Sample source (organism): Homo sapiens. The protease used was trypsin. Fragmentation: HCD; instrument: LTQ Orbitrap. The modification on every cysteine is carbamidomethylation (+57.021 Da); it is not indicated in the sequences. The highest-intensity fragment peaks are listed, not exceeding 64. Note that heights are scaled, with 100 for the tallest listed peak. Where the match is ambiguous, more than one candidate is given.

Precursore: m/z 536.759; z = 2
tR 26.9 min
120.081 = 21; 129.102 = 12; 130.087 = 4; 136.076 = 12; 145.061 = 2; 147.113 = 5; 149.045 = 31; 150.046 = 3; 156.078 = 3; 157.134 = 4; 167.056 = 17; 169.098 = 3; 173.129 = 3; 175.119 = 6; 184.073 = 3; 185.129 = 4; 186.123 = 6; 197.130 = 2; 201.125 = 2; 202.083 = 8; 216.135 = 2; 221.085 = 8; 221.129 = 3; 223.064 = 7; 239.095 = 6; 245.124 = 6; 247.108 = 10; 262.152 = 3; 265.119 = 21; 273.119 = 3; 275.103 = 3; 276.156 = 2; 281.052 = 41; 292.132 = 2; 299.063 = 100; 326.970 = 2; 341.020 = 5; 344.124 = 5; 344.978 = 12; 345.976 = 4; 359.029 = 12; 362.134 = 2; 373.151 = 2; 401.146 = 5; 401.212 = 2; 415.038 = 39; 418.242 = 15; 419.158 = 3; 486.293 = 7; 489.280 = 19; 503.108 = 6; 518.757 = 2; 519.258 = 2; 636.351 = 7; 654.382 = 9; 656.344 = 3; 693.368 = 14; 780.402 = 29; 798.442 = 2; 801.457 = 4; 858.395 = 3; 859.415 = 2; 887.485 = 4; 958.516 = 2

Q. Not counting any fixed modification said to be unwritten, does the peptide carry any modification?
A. None.

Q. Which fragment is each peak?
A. y1 +R (175.119), y2 +S (262.152), y4 +GV (418.242), y5 +A (489.280), y6 +F (636.351), y7 +G (693.368), y8 +S (780.402), y2-NH3 (245.124), y4-NH3 (401.212), b2-H2O (275.103), b3-H2O (362.134), b4-H2O (419.158), a2 (265.119), int SGF (292.132), imm. F (120.081), imm. Y (136.076)

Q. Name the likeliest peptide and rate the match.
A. EYSGFAGVSR (confident)

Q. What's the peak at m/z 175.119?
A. The signal at m/z 175.119 is annotated y1: the last residue (R), charge 1+.

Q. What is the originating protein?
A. Bcl-2-associated transcription factor 1 (BCLAF1, Q9NYF8), residues 785 to 794.